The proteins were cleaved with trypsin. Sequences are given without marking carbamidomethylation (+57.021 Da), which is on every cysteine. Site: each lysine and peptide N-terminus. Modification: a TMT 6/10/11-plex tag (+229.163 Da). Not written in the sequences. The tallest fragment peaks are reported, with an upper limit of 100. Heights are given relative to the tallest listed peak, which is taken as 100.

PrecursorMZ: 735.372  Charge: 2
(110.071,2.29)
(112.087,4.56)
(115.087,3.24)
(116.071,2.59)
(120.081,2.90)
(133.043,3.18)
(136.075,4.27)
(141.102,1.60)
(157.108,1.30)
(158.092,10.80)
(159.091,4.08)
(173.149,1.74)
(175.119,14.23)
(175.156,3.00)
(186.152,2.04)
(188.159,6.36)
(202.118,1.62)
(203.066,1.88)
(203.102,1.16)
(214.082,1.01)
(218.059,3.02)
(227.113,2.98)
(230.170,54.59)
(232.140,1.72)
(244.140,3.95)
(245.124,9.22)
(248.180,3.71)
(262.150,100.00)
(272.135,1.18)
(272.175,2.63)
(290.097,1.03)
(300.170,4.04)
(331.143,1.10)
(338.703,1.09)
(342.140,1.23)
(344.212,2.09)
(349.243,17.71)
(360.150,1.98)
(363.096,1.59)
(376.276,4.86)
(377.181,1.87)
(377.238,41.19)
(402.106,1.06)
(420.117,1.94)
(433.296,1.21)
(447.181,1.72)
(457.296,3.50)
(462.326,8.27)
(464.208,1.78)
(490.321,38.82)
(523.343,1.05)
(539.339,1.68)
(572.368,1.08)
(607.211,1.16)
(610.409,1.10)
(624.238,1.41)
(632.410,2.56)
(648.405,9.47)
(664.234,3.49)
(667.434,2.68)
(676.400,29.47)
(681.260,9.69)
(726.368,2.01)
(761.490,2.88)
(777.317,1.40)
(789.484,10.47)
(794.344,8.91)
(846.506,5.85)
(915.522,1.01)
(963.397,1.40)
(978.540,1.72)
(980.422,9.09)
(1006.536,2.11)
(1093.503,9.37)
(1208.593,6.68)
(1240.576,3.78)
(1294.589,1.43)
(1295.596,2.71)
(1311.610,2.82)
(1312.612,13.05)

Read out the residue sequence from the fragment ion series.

For precursor m/z 735.372 and charge 2+: neutral mass 1468.729 Da.

y-ion ladder, read starting at the C-terminus, from H2O plus a proton (19.018):
y1 175.119: +156.101 = R
y2 262.150: +87.031 = S
y3 377.181: +115.031 = D
y4 464.208: +87.027 = S
y5 624.238: +160.030 = C(+57.02)
y6 681.260: +57.022 = G
y7 794.344: +113.084 = L/I
y8 980.422: +186.078 = W
y9 1093.503: +113.081 = L/I
Going from the last y ion to the whole peptide (MH+): 376.23 = F with the terminal +229.16

b series, read from the N-terminus, beginning at a proton (1.007):
b1 377.238: +376.231 = F with the terminal +229.16
b2 490.321: +113.083 = L/I
b3 676.400: +186.079 = W
b4 789.484: +113.084 = L/I
b5 846.506: +57.022 = G
b6 1006.536: +160.030 = C(+57.02)
b8 1208.593: +202.057 = a gap consistent with D + S
What remains between the final b ion and the whole peptide (MH+, less water)? 243.13 = a gap consistent with R + S

We match the spectrum to FLWIGCSDSR, calculated mass 1468.734 Da. Note that the steps do not separate L from I.

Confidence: 0.99
Annotated peaks: 112.087 [R-NH3 immonium] | 120.081 [F immonium] | 133.043 [C(cam) immonium] | 157.108 [y1-H2O] | 158.092 [y1-NH3] | 159.091 [W immonium] | 175.119 [y1] | 203.066 [int(SD)] | 218.059 [int(GC)] | 230.170 [tag ion] | 244.140 [y2-H2O] | 245.124 [y2-NH3] | 262.150 [y2] | 272.175 [int(LW-CO)] | 290.097 [int(SDS)] | 300.170 [int(LW)] | 331.143 [int(IGC)] | 349.243 [a1] | 360.150 [y3-NH3] | 363.096 [int(CSD)] | 377.181 [y3] | 377.238 [b1] | 420.117 [int(GCSD)] | 447.181 [y4-NH3] | 462.326 [a2] | 464.208 [y4] | 490.321 [b2] | 607.211 [y5-NH3] | 624.238 [y5] | 648.405 [a3] | 664.234 [y6-NH3] | 676.400 [b3] | 681.260 [y6] | 726.368 [precursor-H2O²⁺] | 761.490 [a4] | 777.317 [y7-NH3] | 789.484 [b4] | 794.344 [y7] | 846.506 [b5] | 963.397 [y8-NH3] | 978.540 [a6] | 980.422 [y8] | 1006.536 [b6] | 1093.503 [y9] | 1208.593 [b8]